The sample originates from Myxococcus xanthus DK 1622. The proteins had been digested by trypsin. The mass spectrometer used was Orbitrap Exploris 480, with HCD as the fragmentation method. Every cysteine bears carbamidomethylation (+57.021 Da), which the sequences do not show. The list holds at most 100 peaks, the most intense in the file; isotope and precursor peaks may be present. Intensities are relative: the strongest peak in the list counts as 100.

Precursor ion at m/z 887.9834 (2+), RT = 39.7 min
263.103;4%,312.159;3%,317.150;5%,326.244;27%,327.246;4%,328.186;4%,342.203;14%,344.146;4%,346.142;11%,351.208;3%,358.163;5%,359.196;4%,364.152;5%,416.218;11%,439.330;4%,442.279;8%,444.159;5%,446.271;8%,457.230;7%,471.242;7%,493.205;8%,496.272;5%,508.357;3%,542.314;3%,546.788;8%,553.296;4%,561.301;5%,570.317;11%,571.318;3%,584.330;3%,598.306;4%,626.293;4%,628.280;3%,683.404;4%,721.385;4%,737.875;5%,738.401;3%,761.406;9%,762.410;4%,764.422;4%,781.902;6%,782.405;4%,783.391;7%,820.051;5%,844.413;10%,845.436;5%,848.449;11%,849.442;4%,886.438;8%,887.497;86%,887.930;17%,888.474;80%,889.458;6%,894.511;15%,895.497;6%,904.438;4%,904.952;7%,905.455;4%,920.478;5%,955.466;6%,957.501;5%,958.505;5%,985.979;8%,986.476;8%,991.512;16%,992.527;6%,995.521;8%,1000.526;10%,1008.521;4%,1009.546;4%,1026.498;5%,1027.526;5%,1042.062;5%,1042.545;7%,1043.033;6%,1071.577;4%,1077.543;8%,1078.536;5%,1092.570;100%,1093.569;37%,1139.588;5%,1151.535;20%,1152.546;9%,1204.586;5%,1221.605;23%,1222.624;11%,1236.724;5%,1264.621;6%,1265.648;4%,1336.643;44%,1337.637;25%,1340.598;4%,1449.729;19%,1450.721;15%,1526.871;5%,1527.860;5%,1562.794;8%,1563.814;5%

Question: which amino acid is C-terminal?
Residue: arginine (R).

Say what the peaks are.
y(4) 446.27, y(5) +D 561.30, y(7) +SL 761.41, y(8) +S 848.45, y(9) +F 995.52, y(10) +P 1092.57, y(10)^2+ 546.79, y(11) +E 1221.61, y(12) +D 1336.64, y(13) +L 1449.73, y(14) +L 1562.79, y(14)^2+ 781.90, b(3) +VLL 326.24, b(4) +L 439.33, b(6) +DE 683.40, y(8)-17^2+ 416.22, y(11)-17 1204.59, int. LLD 342.20, int. LDE 358.16, int. LLDE 471.24, b(3) isotope 327.25, y(7) isotope 762.41, y(14)^2+ isotope 782.41, y(10) isotope 1093.57, y(12) isotope 1337.64, y(13) isotope 1450.72

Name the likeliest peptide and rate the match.
VLLLDEPFSSLDSALR (very high)